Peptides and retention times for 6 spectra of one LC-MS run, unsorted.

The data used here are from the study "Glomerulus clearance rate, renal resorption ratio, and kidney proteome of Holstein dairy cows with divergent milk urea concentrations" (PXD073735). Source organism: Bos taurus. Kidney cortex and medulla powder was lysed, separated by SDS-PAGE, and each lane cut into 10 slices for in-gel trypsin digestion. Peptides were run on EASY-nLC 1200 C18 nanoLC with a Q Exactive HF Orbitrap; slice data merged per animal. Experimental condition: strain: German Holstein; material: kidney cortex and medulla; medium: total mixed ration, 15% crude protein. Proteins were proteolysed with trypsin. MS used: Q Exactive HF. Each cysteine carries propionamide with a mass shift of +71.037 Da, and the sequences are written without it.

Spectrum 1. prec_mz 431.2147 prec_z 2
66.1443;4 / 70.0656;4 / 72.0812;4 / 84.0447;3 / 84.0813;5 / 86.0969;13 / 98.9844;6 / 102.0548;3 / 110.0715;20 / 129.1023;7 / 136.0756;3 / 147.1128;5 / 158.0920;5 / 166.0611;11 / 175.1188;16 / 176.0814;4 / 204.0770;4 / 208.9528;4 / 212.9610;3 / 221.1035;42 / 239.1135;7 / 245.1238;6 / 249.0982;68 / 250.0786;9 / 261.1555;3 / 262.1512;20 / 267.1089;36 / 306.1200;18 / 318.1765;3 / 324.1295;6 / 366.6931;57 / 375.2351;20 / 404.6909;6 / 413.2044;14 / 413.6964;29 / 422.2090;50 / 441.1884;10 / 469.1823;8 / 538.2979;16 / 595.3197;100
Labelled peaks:
175.1188,y(1) +R
262.1512,y(2) +S
375.2351,y(3) +I
538.2979,y(4) +Y
595.3197,y(5) +G
366.6931,y(6)^2+ +H
267.1089,b(2) +EH
324.1295,b(3) +G
158.0920,y(1)-NH3
245.1238,y(2)-NH3
249.0982,b(2)-H2O
306.1200,b(3)-H2O
469.1823,b(4)-H2O
102.0548,a(1)
239.1135,a(2)
422.2090,precursor-H2O^2+
84.0447,immonium E-H2O
86.0969,immonium L/I
110.0715,immonium H
136.0756,immonium Y
Call: EHGYISR
Probability: 99%
Other contenders: n/a
Recorded at 16.8 min

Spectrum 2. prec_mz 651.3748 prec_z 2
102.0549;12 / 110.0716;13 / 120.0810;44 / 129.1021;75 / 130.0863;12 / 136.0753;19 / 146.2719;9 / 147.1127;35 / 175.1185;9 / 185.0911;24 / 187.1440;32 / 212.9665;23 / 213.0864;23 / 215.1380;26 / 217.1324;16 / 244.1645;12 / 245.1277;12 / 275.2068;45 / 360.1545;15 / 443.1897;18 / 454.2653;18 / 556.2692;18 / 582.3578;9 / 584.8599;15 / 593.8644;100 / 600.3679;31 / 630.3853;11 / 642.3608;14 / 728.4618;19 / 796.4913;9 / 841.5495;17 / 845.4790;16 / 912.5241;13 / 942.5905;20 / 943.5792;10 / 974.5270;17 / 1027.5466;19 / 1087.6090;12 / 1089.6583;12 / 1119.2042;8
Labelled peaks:
147.1127,y(1) +K
275.2068,y(2) +K
600.3679,y(5) +PLD
728.4618,y(6) +K
841.5495,y(7) +I
942.5905,y(8) +T
1089.6583,y(9) +F
593.8644,y(10)^2+ +P
213.0864,b(2) +DP
360.1545,b(3) +F
912.5241,b(8)
1027.5466,b(9) +D
129.1021,y(1)-H2O
130.0863,y(1)-NH3
582.3578,y(5)-H2O
584.8599,y(10)-H2O^2+
443.1897,b(4)-H2O
556.2692,b(5)-H2O
185.0911,a(2)
642.3608,precursor-H2O^2+
187.1440,TI-CO internal
215.1380,TI internal
217.1324,PF-CO internal
245.1277,PF internal
454.2653,KPLD internal
120.0810,immonium F
Call: DPFTIKPLDKK
Probability: 99%
Other contenders: n/a
Recorded at 61.1 min

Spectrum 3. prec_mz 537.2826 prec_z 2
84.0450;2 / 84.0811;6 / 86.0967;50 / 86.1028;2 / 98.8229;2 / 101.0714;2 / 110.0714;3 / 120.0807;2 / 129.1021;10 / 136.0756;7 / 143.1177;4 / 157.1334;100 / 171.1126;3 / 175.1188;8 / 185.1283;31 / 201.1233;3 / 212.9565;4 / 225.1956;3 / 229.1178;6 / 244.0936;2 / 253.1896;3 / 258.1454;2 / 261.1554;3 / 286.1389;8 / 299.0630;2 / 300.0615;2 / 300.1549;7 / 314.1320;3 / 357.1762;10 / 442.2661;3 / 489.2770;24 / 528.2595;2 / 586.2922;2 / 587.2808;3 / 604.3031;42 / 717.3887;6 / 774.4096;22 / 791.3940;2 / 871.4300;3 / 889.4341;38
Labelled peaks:
175.1188,y(1) +R
489.2770,y(4) +SNI
604.3031,y(5) +N(deam)
717.3887,y(6) +L
774.4096,y(7) +G
889.4341,y(8) +D
185.1283,b(2) +AI
300.1549,b(3) +D
357.1762,b(4) +G
586.2922,y(5)-H2O
587.2808,y(5)-NH3
871.4300,y(8)-H2O
157.1334,a(2)
143.1177,GL-CO internal
171.1126,GL internal
201.1233,ID-CO internal
229.1178,ID internal
286.1389,IDG internal
86.0967,immonium L/I
Call: AIDGLN(deam)SNIR
Probability: 99%
Other contenders: n/a
Recorded at 42.5 min

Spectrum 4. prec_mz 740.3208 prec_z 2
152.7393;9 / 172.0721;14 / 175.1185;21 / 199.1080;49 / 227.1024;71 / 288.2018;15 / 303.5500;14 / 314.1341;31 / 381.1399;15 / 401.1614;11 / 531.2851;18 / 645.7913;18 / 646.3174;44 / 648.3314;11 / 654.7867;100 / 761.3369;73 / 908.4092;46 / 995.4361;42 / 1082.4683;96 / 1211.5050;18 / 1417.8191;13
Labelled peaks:
175.1185,y(1) +R
288.2018,y(2) +L
531.2851,y(4) +EN
646.3174,y(5) +D
761.3369,y(6) +N(deam)
908.4092,y(7) +F
995.4361,y(8) +S
1082.4683,y(9) +S
1211.5050,y(10) +E
654.7867,y(11)^2+ +P
172.0721,b(2) +GN
645.7913,y(11)-H2O^2+
381.1399,b(4)-NH3
199.1080,PE-CO internal
227.1024,PE internal
314.1341,PES internal
Call: GNPESSFN(deam)DENLR
Probability: 98%
Other contenders: n/a
Recorded at 39.2 min

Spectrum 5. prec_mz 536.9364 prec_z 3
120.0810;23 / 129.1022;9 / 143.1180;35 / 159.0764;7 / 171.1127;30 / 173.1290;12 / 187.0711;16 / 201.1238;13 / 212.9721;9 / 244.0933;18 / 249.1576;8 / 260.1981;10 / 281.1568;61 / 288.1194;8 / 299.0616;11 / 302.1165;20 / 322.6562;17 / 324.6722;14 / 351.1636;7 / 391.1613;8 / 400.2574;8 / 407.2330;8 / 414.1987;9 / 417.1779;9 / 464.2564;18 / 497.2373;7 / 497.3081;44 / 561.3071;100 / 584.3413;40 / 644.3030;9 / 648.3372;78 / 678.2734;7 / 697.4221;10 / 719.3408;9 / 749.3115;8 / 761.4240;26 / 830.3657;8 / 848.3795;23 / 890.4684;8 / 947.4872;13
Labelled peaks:
260.1981,y(2) +IK
407.2330,y(3) +M(ox)
464.2564,y(4) +G
561.3071,y(5) +P
281.1568,y(5)^2+
648.3372,y(6) +S
324.6722,y(6)^2+
761.4240,y(7) +I
890.4684,y(8) +E
947.4872,y(9) +G
171.1127,b(2) +VA
414.1987,b(5) +N(deam)GA
719.3408,b(8) +FTG
848.3795,b(9) +E
129.1022,y(1)-H2O
400.2574,y(4)-CH4SO
497.3081,y(5)-CH4SO
249.1576,y(5)-CH4SO^2+
584.3413,y(6)-CH4SO
697.4221,y(7)-CH4SO
644.3030,b(7)-H2O
830.3657,b(9)-H2O
143.1180,a(2)
159.0764,TG internal
173.1290,IS-CO internal
187.0711,AN(deam) internal
201.1238,IS internal
244.0933,AN(deam)G internal
288.1194,TGE internal
302.1165,PGM(ox) internal
391.1613,N(deam)GAF internal
120.0810,immonium F
Call: VAN(deam)GAFTGEISPGM(ox)IK
Probability: 95%
Other contenders: n/a
Recorded at 54.5 min

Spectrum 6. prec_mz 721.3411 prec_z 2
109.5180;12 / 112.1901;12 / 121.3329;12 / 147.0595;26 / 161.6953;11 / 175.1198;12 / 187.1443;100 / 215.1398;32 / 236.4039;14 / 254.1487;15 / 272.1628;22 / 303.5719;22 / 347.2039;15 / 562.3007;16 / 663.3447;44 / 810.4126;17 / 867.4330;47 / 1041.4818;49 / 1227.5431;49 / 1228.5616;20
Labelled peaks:
175.1198,y(1) +R
347.2039,y(3) +TA
562.3007,y(5) +SQ
663.3447,y(6) +T
810.4126,y(7) +F
867.4330,y(8) +G
1041.4818,y(9) +C
1227.5431,y(11) +GE
215.1398,b(2) +TL
272.1628,b(3) +G
254.1487,b(3)-H2O
187.1443,a(2)
Call: TLGECGFTSQTAR
Probability: 99%
Other contenders: n/a
Recorded at 36.4 min